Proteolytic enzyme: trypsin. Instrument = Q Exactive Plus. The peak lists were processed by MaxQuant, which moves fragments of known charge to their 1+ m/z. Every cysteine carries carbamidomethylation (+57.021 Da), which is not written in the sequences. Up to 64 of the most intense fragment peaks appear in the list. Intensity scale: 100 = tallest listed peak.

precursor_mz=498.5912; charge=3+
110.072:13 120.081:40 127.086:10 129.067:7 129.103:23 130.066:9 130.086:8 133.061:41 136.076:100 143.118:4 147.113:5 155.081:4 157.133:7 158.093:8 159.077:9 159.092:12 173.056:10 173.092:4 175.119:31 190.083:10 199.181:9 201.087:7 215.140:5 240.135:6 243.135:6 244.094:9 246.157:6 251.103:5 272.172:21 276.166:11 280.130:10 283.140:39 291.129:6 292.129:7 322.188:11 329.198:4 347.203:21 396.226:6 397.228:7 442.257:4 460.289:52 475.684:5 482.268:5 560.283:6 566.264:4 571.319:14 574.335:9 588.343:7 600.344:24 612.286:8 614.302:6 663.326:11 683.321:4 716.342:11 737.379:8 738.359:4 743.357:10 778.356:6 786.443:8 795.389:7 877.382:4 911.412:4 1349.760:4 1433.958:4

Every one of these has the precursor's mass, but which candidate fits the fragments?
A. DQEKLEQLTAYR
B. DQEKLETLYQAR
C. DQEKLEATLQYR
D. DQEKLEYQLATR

The answer is D. Count the b and y ions that match: 4 for A, 5 for B, 4 for C and 7 for D.

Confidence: firm
Assigned peaks: imm Y 136.08, y1-17 158.09, y1 175.12, b2 244.09, y2 276.17, y3-18 329.20, y3 347.20, y4 460.29, y5-17 571.32, y5 588.34, b6 743.36